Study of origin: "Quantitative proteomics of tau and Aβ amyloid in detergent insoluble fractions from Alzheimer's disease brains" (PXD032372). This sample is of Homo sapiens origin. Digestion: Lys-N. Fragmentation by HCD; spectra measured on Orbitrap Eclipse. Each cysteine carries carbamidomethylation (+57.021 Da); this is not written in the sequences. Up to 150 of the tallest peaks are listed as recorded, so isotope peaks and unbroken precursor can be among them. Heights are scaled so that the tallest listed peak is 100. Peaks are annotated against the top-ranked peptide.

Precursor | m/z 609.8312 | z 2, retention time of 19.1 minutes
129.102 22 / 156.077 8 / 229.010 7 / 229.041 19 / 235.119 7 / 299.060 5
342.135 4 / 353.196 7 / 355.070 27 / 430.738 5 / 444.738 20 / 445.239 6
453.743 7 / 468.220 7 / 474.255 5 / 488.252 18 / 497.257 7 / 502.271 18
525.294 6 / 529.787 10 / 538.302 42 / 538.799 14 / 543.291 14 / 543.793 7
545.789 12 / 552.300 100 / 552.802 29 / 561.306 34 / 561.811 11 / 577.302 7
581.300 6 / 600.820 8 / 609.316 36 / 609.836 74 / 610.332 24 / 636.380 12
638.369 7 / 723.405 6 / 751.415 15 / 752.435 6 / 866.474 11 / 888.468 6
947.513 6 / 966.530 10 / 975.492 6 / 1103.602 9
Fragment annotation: y6 638.369, y8 +DL 866.474, y9^2 +H 502.271, y10^2 +S 545.789, b3 +KSH 353.196, b4 +D 468.220, b5 +L 581.300, b9 966.530, b10 +H 1103.602, b10^2 552.300, y2-H2O 235.119, b10-H2O^2 543.291, precursor-H2O^2 600.820, precursor^2 609.836, b10-H2O^2+i 543.793, b10^2+i 552.802, precursor^2+i 610.332
Putative IDs: {"KSHDLKVSAHP": "very high, 99%"}
PTMs: none
Chemical formula: C53H87N17O16
Intensity explained: 48%
Cleavages seen: 7 of 10
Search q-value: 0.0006
Residues the ladder does not order: K6-A9